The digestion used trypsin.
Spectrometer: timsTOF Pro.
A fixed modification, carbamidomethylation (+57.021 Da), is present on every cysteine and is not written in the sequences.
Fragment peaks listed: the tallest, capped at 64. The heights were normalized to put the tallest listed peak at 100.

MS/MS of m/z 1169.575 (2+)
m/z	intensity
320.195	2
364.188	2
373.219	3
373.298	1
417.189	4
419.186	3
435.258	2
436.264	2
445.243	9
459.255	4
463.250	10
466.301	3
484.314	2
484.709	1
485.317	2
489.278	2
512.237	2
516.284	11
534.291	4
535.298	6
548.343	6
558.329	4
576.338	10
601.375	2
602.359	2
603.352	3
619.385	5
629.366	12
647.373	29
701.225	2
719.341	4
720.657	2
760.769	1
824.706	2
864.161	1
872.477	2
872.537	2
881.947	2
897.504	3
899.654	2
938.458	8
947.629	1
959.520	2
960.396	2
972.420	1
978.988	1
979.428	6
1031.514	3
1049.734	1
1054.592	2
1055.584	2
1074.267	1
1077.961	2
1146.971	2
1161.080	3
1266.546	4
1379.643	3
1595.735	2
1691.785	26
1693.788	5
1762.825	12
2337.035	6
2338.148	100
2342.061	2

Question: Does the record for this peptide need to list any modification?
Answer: No modification to report.

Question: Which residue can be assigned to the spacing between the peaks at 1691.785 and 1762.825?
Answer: Taking the difference yields 71.040, in agreement with alanine (A), residue mass 71.037.

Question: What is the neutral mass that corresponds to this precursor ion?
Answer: Neutral mass: 2337.135 Da; formula: (m/z − 1.00728) × 2.

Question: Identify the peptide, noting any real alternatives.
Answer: LYSVIAPGASITWMESCVPTR (confident)

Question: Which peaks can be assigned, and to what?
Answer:
| m/z | ion |
|---|---|
| 373.219 | y(3) |
| 719.341 | y(6) |
| 979.428 | y(8) |
| 1266.546 | y(10) |
| 1379.643 | y(11) |
| 1691.785 | y(15) |
| 1762.825 | y(16) |
| 938.458 | y(17)²⁺ |
| 1031.514 | y(19)²⁺ |
| 364.188 | b(3) |
| 463.250 | b(4) |
| 576.338 | b(5) |
| 647.373 | b(6) |
| 872.477 | b(9) |
| 959.520 | b(10) |
| 978.988 | y(18)-H2O²⁺ |
| 445.243 | b(4)-H2O |
| 558.329 | b(5)-H2O |
| 629.366 | b(6)-H2O |
| 1054.592 | b(11)-H2O |
| 435.258 | a(4) |
| 548.343 | a(5) |
| 619.385 | a(6) |
| 1161.080 | precursor-NH3²⁺ |
| 2338.148 | precursor |

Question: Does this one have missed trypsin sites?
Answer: There are none.

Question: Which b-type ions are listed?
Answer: b3, b4, b5, b6, b9 and b10.

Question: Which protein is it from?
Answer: Coagulation factor XIII A chain-like (LOC106578576, A0ABM3DH39, Salmo salar), residues 687 to 707; the same sequence is also encoded elsewhere (other genes: 1).